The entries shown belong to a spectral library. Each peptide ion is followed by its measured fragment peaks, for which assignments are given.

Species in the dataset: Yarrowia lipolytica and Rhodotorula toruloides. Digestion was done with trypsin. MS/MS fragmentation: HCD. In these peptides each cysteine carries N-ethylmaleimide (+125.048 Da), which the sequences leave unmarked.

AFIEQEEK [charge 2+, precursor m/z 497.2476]
110.070	2	?
120.080	37	F immonium
129.101	3	y1-H2O
130.085	2	y1-NH3
138.054	3	?
140.070	1	?
147.112	4	y1
155.081	1	?
175.118	2	?
178.322	2	?
185.091	2	?
185.164	17	?
191.117	71	a2
191.136	1	?
195.076	2	?
213.086	2	?
213.159	5	?
215.138	3	IE-CO internal
219.112	30	b2
233.164	8	FI-CO internal
240.097	3	EQ-H2O internal
243.133	4	IE internal
246.155	3	?
258.108	3	EQ internal
258.144	4	y2-H2O
261.158	2	FI internal
276.154	6	y2
287.176	1	?
332.196	3	b3
337.186	3	?
345.224	4	?
369.139	3	?
371.192	2	IEQ internal
379.218	6	?
382.190	1	?
385.134	3	?
387.142	1	?
387.187	4	y3-H2O
388.195	8	y6(2+)
405.198	5	y3
428.260	3	?
438.197	2	?
452.215	2	?
456.216	2	?
457.233	2	?
461.727	5	y7(2+)
478.886	2	?
480.742	1	?
484.201	1	?
492.259	10	?
500.236	2	IEQE internal
515.247	4	y4-H2O
516.228	6	y4-NH3
521.283	1	?
527.612	2	?
533.256	15	y4
581.257	2	?
584.356	1	?
591.329	1	?
616.813	3	?
627.258	1	?
628.332	1	?
629.276	2	?
644.289	12	y5-H2O
648.350	3	?
662.299	54	y5
685.344	3	?
692.286	1	?
699.375	2	?
710.300	3	?
739.356	1	?
757.374	1	y6-H2O
758.350	2	y6-NH3
763.372	4	?
775.382	100	y6
781.335	29	?
790.407	1	?
894.416	3	?
922.449	6	y7
How sure: 0.99

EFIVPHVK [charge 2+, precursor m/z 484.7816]
110.070	2	H immonium
120.080	5	F immonium
129.065	10	?
129.101	4	y1-H2O
130.085	6	y1-NH3
147.112	15	y1
159.091	2	?
166.060	2	?
178.319	3	?
185.164	4	?
186.090	1	?
187.071	1	?
195.076	3	?
199.179	6	?
207.123	2	?
212.102	9	?
213.159	2	?
223.070	2	?
227.174	4	?
231.112	14	?
233.164	2	?
235.118	18	?
237.133	3	?
240.097	41	?
240.649	1	y4(2+)
246.180	11	y2
249.094	1	?
249.122	28	a2
258.108	10	?
259.107	6	b2-H2O
270.145	1	?
277.117	15	b2
286.140	1	?
290.182	2	y5(2+)
298.213	1	?
300.155	4	?
301.131	1	?
308.159	3	?
308.686	2	?
317.217	10	?
325.186	21	?
329.181	3	?
334.186	7	VPH internal
343.197	2	?
344.196	11	?
346.727	1	y6(2+)
353.181	66	?
357.177	3	?
365.228	3	y3-H2O
371.191	10	?
372.191	28	b3-H2O
383.239	11	y3
390.201	4	b3
407.262	1	?
413.238	1	?
415.218	1	?
420.257	2	y7(2+)
421.243	2	?
432.244	29	?
433.255	2	VPHV internal
438.270	5	?
442.265	1	?
443.265	4	?
449.242	2	?
462.281	2	y4-H2O
466.265	10	?
470.260	3	?
475.776	7	precursor-H2O(2+)
476.272	1	precursor-NH3(2+)
480.292	100	y4
503.281	93	?
537.300	2	?
546.335	2	?
557.340	1	?
561.349	3	?
579.360	31	y5
598.347	1	?
616.365	53	?
652.329	3	?
668.340	3	?
692.308	1	?
692.444	29	y6
723.373	1	b6
729.449	30	?
839.515	1	y7
840.482	1	?
How sure: 0.99

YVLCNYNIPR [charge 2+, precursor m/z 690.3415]
111.605	2	?
111.612	1	?
120.080	2	?
124.033	1	?
124.169	3	?
124.178	2	?
129.102	2	?
136.075	38	Y immonium
147.113	2	?
150.159	1	?
157.133	3	?
157.892	1	?
175.118	5	y1
178.321	5	?
185.165	4	?
186.086	1	?
201.069	2	?
205.096	3	?
215.103	4	?
215.138	4	?
232.139	3	?
235.144	76	a2
240.663	2	?
255.144	2	y2-NH3
263.139	42	b2
272.172	32	y2
286.140	9	?
300.155	2	?
303.176	2	?
314.152	5	LC-CO internal
315.128	2	?
331.205	2	?
339.531	2	?
342.147	4	LC internal
343.108	2	CN internal
369.213	3	?
371.226	2	?
375.216	2	?
376.223	5	b3
377.181	2	?
385.254	5	y3
387.224	2	?
399.224	3	?
414.245	2	?
415.251	2	?
450.271	2	?
456.188	2	LCN internal
468.283	5	?
486.298	3	?
499.300	11	y4
506.165	2	?
522.283	2	?
526.748	2	?
554.261	3	?
559.277	9	y8(2+)
649.337	2	?
662.362	9	y5
662.473	2	?
672.361	4	?
682.362	2	?
710.337	2	?
733.305	2	?
736.358	2	?
737.375	4	?
738.382	7	?
739.372	2	?
751.592	2	?
759.392	2	?
776.405	28	y6
818.453	2	?
865.413	2	?
866.419	7	?
867.422	8	?
868.424	10	?
920.494	3	?
979.495	5	?
980.503	10	?
981.506	11	?
990.520	2	?
1004.461	62	y7
1015.447	2	?
1093.588	2	?
1094.590	3	?
1100.520	4	y8-NH3
1117.545	100	y8
1117.828	3	?
1216.615	7	y9
How sure: 0.99

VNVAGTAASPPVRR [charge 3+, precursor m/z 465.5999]
110.064	2	?
110.070	21	?
120.080	4	?
121.273	1	?
121.520	1	?
122.124	1	?
126.000	1	?
136.075	3	?
138.067	1	?
143.117	2	?
147.112	3	?
157.133	10	?
159.076	2	GT internal
166.060	4	?
169.096	5	?
171.175	1	?
175.118	9	y1
178.133	1	?
178.316	4	?
185.128	4	?
186.123	6	a2
197.091	9	b2-NH3
212.103	1	?
214.118	35	b2
221.127	2	?
223.154	20	?
231.113	3	?
251.121	2	?
251.149	47	?
256.167	2	?
261.134	2	?
268.165	5	?
274.186	2	?
283.141	3	?
285.159	2	?
294.180	3	PPV internal
296.158	2	b3-NH3
312.700	5	y5(2+)
313.186	7	b3
328.185	3	?
332.207	5	?
339.201	6	?
350.218	5	?
367.196	2	b4-NH3
376.160	2	?
394.171	11	?
403.899	2	?
427.253	7	y8(2+)
447.083	5	?
447.236	2	?
459.922	2	precursor-NH3(3+)
477.776	8	y9(2+)
497.283	4	y10-H2O(2+)
506.288	71	y10(2+)
526.802	2	?
532.311	2	?
532.800	4	y11-H2O(2+)
541.483	2	?
541.807	100	y11(2+)
556.822	2	?
582.341	2	?
591.340	72	y12(2+)
596.331	3	?
603.349	2	?
605.339	3	?
607.365	4	y5-NH3
616.286	2	?
623.820	3	?
624.404	3	?
639.360	3	y13-H2O(2+)
639.855	4	y13-NH3(2+)
648.362	42	y13(2+)
653.309	4	?
653.848	5	?
661.765	2	?
674.380	4	?
694.399	2	y6-NH3
711.439	3	?
745.419	12	?
765.440	2	y7-NH3
905.460	2	?
How sure: 0.99

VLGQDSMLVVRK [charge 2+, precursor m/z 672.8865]
110.071	9	?
120.080	5	?
129.101	10	y1-H2O
136.075	11	?
147.113	13	y1
152.701	5	?
173.911	5	?
178.319	23	?
185.165	44	a2
203.674	5	?
213.160	30	b2
225.099	6	?
270.125	7	?
298.119	10	?
300.855	7	?
386.602	6	?
402.281	10	y3
501.352	18	y4
513.262	10	b5
538.303	18	y9(2+)
566.813	67	y10(2+)
579.256	8	?
614.432	16	y5
623.355	57	y11(2+)
650.242	15	?
663.862	7	?
666.680	7	?
720.989	7	?
736.339	12	?
745.482	13	y6
832.511	31	y7
883.098	6	?
895.433	7	?
898.396	8	?
899.410	14	?
947.530	37	y8
1004.524	9	?
1075.595	10	y9
1132.620	100	y10
How sure: 0.99